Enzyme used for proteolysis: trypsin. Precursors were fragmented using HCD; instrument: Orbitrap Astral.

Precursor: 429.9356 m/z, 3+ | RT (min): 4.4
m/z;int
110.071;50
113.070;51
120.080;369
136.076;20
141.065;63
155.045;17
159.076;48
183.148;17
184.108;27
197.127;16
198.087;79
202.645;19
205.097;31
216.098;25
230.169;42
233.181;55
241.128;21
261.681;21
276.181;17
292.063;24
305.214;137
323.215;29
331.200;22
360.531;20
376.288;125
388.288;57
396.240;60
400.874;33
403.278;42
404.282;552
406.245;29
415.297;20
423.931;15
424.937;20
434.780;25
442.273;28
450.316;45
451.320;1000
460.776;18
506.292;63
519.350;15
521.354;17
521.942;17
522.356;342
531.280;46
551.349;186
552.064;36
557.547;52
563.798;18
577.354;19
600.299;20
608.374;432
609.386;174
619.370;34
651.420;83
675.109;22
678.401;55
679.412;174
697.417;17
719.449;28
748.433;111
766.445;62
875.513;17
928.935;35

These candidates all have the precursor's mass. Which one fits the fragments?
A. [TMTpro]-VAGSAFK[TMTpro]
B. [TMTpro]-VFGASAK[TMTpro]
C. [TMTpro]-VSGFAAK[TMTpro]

Pick B, [TMTpro]-VFGASAK[TMTpro]. Series b and y, matched ions: 3 for A, 9 for B and 5 for C.

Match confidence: high
What each peak is: 120.080 imm(F) | 141.065 internal AS-H2O | 159.076 internal AS | 198.087 internal GAS-H2O | 205.097 internal FG | 216.098 internal GAS | 261.681 y(2)++ | 305.214 intact tag | 376.288 a(1) | 404.282 b(1) | 423.931 p-H2O+++ | 451.320 y(1) | 522.356 y(2) | 551.349 b(2) | 608.374 b(3) | 609.386 y(3) | 679.412 b(4) | 719.449 y(5)-H2O | 748.433 b(5)-H2O | 766.445 b(5)